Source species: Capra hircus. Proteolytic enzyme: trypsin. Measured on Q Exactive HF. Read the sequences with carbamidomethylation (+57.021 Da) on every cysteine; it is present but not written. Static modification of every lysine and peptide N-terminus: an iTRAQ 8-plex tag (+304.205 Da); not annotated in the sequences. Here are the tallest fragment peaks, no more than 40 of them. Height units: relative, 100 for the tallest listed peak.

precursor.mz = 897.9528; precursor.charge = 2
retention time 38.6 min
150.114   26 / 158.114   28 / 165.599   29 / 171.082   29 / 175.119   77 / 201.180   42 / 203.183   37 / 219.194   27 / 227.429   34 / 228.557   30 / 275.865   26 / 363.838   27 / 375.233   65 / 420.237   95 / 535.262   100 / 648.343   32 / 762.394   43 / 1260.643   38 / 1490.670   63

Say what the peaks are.
y1 at 175.119, y3 at 375.233, y10 at 1260.643, b1 at 420.237, b2 at 535.262, b3 at 648.343, b4 at 762.394, b10-NH3 at 1490.670

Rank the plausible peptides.
DDLNCQLQESLR [firm]

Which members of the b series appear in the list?
b1, b2, b3 and b4.

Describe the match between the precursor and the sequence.
The m/z should be 897.9515 in theory, so the error is +1.4 ppm.

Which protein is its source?
GRIP1 associated protein 1 (GRIPAP1, A0A452G5X5), residues 385 to 396.

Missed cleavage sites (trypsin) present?
No site was missed.